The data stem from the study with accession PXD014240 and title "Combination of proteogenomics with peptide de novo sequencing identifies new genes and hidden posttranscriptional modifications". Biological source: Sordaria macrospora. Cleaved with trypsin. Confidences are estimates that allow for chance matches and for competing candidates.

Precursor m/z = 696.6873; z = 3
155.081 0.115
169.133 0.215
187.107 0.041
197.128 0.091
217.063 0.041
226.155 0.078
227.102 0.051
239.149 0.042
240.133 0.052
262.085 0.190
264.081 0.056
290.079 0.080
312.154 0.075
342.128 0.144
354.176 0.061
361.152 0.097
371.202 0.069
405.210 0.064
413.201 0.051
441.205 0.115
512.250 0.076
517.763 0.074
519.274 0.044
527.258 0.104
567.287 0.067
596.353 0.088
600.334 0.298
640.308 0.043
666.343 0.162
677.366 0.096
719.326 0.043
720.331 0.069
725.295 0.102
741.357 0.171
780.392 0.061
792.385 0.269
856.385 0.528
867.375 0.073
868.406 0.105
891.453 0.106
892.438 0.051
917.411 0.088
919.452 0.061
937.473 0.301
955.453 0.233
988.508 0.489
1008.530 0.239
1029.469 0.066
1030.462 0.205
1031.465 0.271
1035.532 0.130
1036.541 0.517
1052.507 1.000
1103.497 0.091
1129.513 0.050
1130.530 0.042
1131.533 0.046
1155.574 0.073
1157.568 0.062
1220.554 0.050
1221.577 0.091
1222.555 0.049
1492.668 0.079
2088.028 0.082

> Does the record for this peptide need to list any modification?
Reportable modification: yes; oxidation on M16.

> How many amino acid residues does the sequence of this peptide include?
Number of residues: 18.

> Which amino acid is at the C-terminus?
Lysine, i.e. K.

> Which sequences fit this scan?
KQNPKPEDVPVDTQAM(ox)FK 0.99

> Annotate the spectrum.
239.149 (b2-H2O) | 240.133 (b2-NH3) | 312.154 (int. DVP) | 342.128 (int. PED) | 354.176 (b3-NH3) | 371.202 (b3) | 413.201 (int. PVDT) | 512.250 (y4) | 567.287 (y10-H2O^2+) | 596.353 (b5) | 640.308 (y5) | 666.343 (int. PKPEDV) | 741.357 (y6) | 780.392 (b14-NH3^2+) | 792.385 (y7-CH4SO) | 856.385 (y7) | 891.453 (y8-CH4SO) | 919.452 (b8-H2O) | 937.473 (b8) | 955.453 (y8) | 988.508 (y9-CH4SO) | 1036.541 (b9) | 1052.507 (y9) | 2088.028 (p)